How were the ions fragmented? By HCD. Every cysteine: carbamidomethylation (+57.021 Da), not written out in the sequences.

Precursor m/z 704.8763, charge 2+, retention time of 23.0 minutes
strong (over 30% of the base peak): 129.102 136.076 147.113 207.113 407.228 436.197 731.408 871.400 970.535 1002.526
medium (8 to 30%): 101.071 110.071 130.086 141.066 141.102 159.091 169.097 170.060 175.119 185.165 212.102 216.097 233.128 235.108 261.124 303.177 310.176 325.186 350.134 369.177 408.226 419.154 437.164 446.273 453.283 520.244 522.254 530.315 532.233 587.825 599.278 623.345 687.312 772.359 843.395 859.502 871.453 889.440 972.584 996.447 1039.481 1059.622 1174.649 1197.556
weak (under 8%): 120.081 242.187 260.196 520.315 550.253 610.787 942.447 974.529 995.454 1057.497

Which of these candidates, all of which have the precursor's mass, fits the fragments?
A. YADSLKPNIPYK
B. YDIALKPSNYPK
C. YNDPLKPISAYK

YADSLKPNIPYK, choice A. Matching b and y ions: 18 for A, 4 for B and 3 for C.

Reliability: 0.99
Assigned peaks:
* 129.102 = y1-H2O
* 130.086 = y1-NH3
* 136.076 = Imm-Y
* 147.113 = y1
* 207.113 = a2
* 212.102 = internal PN
* 233.128 = internal PY-CO
* 235.108 = b2
* 242.187 = internal LK
* 261.124 = internal PY
* 310.176 = y2
* 325.186 = internal PNI
* 350.134 = b3
* 407.228 = y3
* 419.154 = b4-H2O
* 437.164 = b4
* 453.283 = internal LKPN
* 520.315 = y4
* 522.254 = a5
* 530.315 = y9++
* 550.253 = b5
* 587.825 = y10++
* 623.345 = y11++
* 731.408 = y6
* 859.502 = y7
* 889.440 = b8
* 972.584 = y8
* 974.529 = a9
* 1002.526 = b9
* 1059.622 = y9
* 1174.649 = y10